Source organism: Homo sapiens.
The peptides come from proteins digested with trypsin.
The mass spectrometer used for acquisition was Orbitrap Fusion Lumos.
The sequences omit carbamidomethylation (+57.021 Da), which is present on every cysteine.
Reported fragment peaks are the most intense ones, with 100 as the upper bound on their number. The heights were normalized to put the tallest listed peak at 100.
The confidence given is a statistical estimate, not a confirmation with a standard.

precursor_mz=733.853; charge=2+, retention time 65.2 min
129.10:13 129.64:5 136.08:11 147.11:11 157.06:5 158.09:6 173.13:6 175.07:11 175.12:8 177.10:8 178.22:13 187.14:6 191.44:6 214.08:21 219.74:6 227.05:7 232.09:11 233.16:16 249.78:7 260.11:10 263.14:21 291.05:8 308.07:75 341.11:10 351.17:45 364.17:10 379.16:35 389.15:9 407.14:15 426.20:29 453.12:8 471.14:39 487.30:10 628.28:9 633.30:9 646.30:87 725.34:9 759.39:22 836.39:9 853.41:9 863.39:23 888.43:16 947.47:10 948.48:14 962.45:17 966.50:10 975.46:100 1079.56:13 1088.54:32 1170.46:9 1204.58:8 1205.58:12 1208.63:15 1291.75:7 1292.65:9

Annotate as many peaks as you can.
975.46: y9, 646.30: y6, 351.17: a4, 379.16: b4, 1088.54: y10, 759.39: y7, 214.08: b3-H2O, 888.43: y8, 129.10: y1-H2O, 175.07: b2, 232.09: b3, 147.11: y1, 725.34: prec-NH3^2, 157.06: b2-H2O

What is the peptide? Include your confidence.
SSGFISELPSEEGK, firm, 99%